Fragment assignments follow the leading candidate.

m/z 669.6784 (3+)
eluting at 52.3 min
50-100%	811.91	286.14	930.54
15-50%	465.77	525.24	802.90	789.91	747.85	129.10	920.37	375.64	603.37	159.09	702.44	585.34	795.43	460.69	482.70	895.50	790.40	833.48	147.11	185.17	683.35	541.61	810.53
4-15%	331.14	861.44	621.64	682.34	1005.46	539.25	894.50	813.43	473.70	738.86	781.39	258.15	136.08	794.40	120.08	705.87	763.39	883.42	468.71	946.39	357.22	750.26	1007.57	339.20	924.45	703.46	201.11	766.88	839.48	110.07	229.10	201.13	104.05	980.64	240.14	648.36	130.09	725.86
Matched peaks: 104.05 = imm(M), 129.10 = y1-H2O, 130.09 = y1-NH3, 147.11 = y1, 201.11 = internal-PM-CO, 229.10 = internal-PM, 258.15 = a3, 286.14 = b3, 465.77 = y8^2+, 603.37 = y5, 702.44 = y6, 705.87 = y12^2+, 750.26 = b7, 763.39 = y13^2+, 802.90 = y14-H2O^2+, 811.91 = y14^2+, 833.48 = y7, 861.44 = y15^2+, 930.54 = y8, 946.39 = b9-H2O
Best match: GDLVPDDITIPMVLETLK, carrying a calcium ion in place of two protons (+37.947 Da) at an undetermined site [90%]
Protein match: Adenylate kinase (adk, Q72AR0) | Observed mass: 2006.013 Da

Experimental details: The study's record names Nitratidesulfovibrio vulgaris str. Hildenborough and Methanococcus maripaludis S2. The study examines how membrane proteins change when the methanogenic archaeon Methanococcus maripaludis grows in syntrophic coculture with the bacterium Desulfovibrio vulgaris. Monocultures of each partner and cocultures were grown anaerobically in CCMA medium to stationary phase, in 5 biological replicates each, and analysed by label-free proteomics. Experimental condition: material: whole cells; medium: CCMA medium, anaerobic, 37 °C; time: stationary phase. Protease for the digest: trypsin. Acquisition: HCD on Orbitrap Exploris 480.